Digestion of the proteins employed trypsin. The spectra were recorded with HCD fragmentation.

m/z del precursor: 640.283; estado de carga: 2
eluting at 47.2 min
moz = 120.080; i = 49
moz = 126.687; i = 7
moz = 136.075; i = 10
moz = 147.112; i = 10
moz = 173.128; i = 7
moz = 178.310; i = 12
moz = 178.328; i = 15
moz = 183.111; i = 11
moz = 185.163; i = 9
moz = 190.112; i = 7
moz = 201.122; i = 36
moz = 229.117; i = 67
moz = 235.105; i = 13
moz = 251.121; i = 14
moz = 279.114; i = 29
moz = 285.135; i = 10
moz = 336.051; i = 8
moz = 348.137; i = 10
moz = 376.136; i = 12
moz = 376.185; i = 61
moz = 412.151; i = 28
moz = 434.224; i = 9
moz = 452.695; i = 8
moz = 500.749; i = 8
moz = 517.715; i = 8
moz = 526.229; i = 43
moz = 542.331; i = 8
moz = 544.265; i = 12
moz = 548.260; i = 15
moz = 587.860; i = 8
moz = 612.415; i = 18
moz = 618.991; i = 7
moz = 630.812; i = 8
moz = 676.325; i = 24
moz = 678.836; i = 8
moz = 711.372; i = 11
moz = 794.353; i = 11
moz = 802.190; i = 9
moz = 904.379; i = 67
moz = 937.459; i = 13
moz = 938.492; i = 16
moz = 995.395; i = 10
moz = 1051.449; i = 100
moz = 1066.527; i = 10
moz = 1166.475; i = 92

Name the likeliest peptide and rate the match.
IDFC[+125.0477]QNGTEK
Certainty: 99%

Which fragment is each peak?
1051.449 (y8); 1166.475 (y9); 229.117 (b2); 904.379 (y7); 376.185 (b3); 120.080 (imm(F)); 526.229 (y8++); 201.122 (a2); 676.325 (y6); 548.260 (y5); 147.112 (y1); 434.224 (y4); 517.715 (y8-NH3++); 452.695 (y7++)

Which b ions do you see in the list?
b2 and b3.